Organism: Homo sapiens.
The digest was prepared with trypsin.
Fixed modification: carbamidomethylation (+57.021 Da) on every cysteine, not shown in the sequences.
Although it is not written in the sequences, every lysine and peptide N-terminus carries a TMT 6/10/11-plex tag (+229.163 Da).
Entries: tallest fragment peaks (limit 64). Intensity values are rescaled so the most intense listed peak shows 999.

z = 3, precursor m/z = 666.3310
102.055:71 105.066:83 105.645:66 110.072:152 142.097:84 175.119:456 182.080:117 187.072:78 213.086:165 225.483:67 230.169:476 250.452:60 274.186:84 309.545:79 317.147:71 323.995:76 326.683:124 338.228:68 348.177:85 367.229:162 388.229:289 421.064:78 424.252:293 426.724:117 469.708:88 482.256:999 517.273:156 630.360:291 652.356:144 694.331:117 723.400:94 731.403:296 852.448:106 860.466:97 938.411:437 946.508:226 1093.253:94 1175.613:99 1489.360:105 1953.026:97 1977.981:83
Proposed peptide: HDPDEDISQTIENVR
Confidence in the match: 99%
Elemental formula: C80[13C]4H134N23[15N]O32
Matched intensity: 65%
Bonds covered: 11 of 14
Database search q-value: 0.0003
Protein match: Mitogen-activated protein kinase kinase kinase 9 (MAP3K9, P80192)
Measured neutral mass: 1995.971 Da
Order taken from the database: P3-D4, E5-D6, S8-Q9
Identified fragments:
482.256: b2
230.169: whole tag
175.119: y1
938.411: b6
731.403: y6
630.360: y5
388.229: y3
946.508: y8
213.086: internal DP
367.229: b1
517.273: y4
110.072: immonium H
694.331: b4
469.708: b6^2
274.186: y2
102.055: immonium E
317.147: internal SQT